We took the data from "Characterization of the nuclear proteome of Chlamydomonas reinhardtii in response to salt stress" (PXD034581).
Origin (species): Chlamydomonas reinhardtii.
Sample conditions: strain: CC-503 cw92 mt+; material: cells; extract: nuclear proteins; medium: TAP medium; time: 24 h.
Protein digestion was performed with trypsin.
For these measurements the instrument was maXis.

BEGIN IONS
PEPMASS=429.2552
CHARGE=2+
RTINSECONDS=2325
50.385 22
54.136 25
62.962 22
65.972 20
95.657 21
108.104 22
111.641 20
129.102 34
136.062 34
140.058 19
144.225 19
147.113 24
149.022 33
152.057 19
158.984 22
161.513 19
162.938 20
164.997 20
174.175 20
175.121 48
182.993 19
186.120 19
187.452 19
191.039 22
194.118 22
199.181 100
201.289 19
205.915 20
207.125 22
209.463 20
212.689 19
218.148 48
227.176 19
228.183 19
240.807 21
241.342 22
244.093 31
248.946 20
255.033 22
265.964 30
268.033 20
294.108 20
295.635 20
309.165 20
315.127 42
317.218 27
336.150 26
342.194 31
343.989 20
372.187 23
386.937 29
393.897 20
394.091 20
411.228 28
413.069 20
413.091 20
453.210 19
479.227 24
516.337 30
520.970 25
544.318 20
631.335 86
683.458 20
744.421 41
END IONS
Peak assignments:
199.181  a2
631.335  y6
218.148  y2
315.127  internal-DQA
744.421  y7
129.102  y1-H2O
317.218  y3
147.113  y1
186.120  y4-NH3++
227.176  b2
Putative IDs:
1. LLDQAVAK (prob. 95%)
Mods: none
Formula: C38H68N10O12
Cleavages seen: 5 of 7
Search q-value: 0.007
From protein: Uncharacterized protein (CHLRE_03g197350v5, A0A2K3DYR4)
Taxon: Chlamydomonas reinhardtii
Residues the ladder does not order: D3-A5